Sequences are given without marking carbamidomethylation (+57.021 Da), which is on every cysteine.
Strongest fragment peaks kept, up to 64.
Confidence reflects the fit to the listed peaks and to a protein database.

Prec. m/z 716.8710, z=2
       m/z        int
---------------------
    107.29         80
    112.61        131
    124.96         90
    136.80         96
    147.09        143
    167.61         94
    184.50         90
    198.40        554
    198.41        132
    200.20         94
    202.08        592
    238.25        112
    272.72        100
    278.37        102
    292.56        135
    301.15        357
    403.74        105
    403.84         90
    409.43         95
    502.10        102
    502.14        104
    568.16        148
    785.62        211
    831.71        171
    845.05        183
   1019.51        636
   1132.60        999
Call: SNVLQESDKEKR 90%
Molecular formula: C58H101N19O23; Theoretical neutral mass: 1431.7318 Da; Precursor error: -3.0 ppm; Explained intensity: 45%; Bond coverage: 3 of 11; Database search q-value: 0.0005; Order not fixed by the main ion series: S1-N2, Q5-R12
Peaks accounted for: 1019.51 y8; 1132.60 y9; 202.08 b2; 301.15 b3

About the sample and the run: Sample species: Schistosoma mansoni. Sample conditions: material: esophageal fragment of adult worm; time: adult, 45 days after mouse infection. Protein cleavage by trypsin. Instrument | Q Exactive HF.